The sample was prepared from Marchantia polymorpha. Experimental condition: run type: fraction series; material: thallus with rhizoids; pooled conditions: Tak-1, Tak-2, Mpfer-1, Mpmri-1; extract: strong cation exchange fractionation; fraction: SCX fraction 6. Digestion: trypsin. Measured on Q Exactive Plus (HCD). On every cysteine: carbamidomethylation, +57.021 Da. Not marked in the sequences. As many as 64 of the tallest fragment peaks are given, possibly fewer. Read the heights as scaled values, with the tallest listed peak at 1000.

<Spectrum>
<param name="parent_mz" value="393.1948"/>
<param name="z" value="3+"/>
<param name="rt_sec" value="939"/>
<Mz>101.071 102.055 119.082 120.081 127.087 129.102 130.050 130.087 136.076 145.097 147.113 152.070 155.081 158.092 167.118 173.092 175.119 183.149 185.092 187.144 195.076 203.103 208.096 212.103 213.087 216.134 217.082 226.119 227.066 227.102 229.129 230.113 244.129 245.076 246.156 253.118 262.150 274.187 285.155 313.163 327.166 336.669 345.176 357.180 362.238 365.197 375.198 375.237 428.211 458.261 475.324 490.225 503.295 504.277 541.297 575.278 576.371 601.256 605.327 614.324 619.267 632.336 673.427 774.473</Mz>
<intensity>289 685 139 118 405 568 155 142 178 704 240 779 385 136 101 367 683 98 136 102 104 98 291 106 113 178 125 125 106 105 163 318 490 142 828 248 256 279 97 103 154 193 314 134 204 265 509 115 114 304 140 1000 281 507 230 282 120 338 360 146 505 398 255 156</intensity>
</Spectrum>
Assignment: KDTLTEDEAR, secure, 99%
Error: +0.3 ppm; Intensity explained: 40%; Cleavages seen: 8 of 9; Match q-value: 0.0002; Order not fixed by the main ion series: K1-D2
Peak labels: 175.119 y1; 246.156 y2; 375.198 y3; 490.225 y4; 619.267 y5; 244.129 b2; 345.176 b3; 173.092 b3^2; 458.261 b4; 158.092 y1-17; 229.129 y2-17; 601.256 y5-18; 226.119 b2-18; 227.102 b2-17; 327.166 b3-18; 541.297 b5-18; 216.134 a2; 102.055 immonium E